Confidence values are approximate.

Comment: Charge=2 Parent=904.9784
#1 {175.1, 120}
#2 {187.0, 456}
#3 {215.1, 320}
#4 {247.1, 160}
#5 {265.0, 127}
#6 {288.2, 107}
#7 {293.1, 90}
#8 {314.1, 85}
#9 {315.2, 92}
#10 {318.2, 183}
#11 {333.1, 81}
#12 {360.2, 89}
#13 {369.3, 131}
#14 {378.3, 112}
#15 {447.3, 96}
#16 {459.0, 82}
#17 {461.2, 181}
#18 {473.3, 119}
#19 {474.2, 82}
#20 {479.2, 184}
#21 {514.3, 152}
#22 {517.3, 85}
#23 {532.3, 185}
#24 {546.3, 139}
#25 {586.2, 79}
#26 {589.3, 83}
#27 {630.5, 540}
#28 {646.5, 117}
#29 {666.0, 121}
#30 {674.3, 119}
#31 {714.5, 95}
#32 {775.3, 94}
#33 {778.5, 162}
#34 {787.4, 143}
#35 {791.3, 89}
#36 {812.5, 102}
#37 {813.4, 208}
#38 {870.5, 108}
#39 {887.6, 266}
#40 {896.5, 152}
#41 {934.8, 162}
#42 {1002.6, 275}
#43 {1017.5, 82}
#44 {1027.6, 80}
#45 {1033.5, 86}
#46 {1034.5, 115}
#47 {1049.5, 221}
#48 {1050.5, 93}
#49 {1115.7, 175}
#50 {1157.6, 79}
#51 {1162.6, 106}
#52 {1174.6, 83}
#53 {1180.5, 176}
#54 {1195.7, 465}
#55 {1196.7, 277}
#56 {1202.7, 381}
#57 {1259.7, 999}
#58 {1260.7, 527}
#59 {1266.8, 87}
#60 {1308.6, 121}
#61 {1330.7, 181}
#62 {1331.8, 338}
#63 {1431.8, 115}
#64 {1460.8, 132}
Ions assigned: 187.0 (a2), 215.1 (b2), 360.2 (b3-H2O), 378.3 (b3), 447.3 (y4), 461.2 (b4-H2O), 479.2 (b4), 532.3 (b5-H2O), 546.3 (y5), 630.5 (y11++), 666.0 (y12++), 674.3 (y6), 787.4 (y7), 1049.5 (y9), 1050.5 (y9 iso1), 1162.6 (y10), 1259.7 (y11), 1260.7 (y11 iso1), 1330.7 (y12), 1431.8 (y13)
Leading candidate: TIYTAPLDM(ox)LQVTQAK (0.99)
Modified residues: oxidation on M9
Molecular formula: C80H133N19O26S
Calculated monoisotopic mass: 1807.9390 Da
Intensity explained: 44%
Bond coverage: 10 of 15
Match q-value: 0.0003
From protein: Nebulin (NEB, P20929)
Species: Homo sapiens
Neutral mass: 1807.942 Da

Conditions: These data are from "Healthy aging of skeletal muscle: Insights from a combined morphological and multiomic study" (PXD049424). The origin of the sample is Homo sapiens. Sample details: material: skeletal muscle biopsy; clinical group: healthy (no neuromuscular disorder); extract: whole tissue protein lysate, tryptic digest. Proteolysis was carried out with trypsin. MS instrument: Orbitrap Fusion Lumos | fragmentation: HCD. Fragment masses are of low resolution, good to about 0.5 m/z.